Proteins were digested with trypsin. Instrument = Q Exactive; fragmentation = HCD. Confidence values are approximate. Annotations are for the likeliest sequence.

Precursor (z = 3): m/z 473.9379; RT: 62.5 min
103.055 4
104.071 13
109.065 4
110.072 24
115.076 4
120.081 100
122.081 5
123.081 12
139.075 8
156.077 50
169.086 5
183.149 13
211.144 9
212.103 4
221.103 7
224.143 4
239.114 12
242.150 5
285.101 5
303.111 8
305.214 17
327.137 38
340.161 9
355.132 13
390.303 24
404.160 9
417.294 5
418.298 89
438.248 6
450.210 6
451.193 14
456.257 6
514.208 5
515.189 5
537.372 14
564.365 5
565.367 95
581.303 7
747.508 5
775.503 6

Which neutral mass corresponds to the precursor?
1418.792 Da, which is the difference m/z − 1.00728 multiplied by 3.

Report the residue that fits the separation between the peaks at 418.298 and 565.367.
The peaks are 147.069 apart, matching phenylalanine (F) with residue mass 147.068.

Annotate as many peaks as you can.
{"156.08": "y1 +H", "303.11": "y2 +M(+15.99)", "404.16": "y3 +T", "418.30": "b1 +(+304.21)-L", "565.37": "b2 +F", "775.50": "b4 +PL", "239.11": "y2-CH4SO", "285.10": "y2-H2O", "340.16": "y3-CH4SO", "514.21": "y4-H2O", "515.19": "y4-NH3", "581.30": "y5-CH4SO", "390.30": "a1", "537.37": "a2", "747.51": "a4", "183.15": "internal-PL-CO", "211.14": "internal-PL", "242.15": "internal-IQ", "110.07": "immonium H", "120.08": "immonium F", "305.21": "intact tag"}

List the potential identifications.
(+304.21)-LFPLIQTM(+15.99)H - almost certain

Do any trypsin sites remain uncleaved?
Missed cleavages: none.

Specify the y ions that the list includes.
y1, y2 and y3.